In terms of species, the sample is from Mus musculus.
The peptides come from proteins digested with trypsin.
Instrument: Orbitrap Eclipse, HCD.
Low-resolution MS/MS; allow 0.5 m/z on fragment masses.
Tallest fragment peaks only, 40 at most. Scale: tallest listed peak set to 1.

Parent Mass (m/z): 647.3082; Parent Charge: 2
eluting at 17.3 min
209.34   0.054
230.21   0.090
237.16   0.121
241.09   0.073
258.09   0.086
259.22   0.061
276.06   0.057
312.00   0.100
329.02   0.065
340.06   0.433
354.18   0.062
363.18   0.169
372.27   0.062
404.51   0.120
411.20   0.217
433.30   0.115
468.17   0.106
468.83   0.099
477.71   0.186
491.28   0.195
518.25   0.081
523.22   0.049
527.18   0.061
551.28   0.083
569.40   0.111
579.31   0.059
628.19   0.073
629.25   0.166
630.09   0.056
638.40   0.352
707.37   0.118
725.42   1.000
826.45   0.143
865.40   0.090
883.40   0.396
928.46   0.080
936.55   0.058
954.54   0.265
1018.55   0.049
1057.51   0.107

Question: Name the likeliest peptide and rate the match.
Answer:
- [Gln->pyro-Glu]-QEVAGTPHSGAEK [0.99]

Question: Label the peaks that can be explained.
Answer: b(2) (241.09), y(2)-H2O (258.09), y(2) (276.06), b(3) (340.06), y(7)-H2O^2 (354.18), y(7)^2 (363.18), b(4) (411.20), y(9)-H2O^2 (433.30), b(5) (468.17), y(10)-H2O^2 (468.83), y(10)^2 (477.71), y(5) (491.28), y(11)-H2O^2 (518.25), y(11)^2 (527.18), b(6)-H2O (551.28), b(6) (569.40), y(6) (628.19), parent-H2O^2 (638.40), y(7)-H2O (707.37), y(7) (725.42), y(8) (826.45), y(9)-H2O (865.40), y(9) (883.40), y(10)-H2O (936.55), y(10) (954.54), b(11) (1018.55)

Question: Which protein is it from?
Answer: Tyrosine-protein phosphatase non-receptor type 12 (Ptpn12, P35831), residues 653 to 665.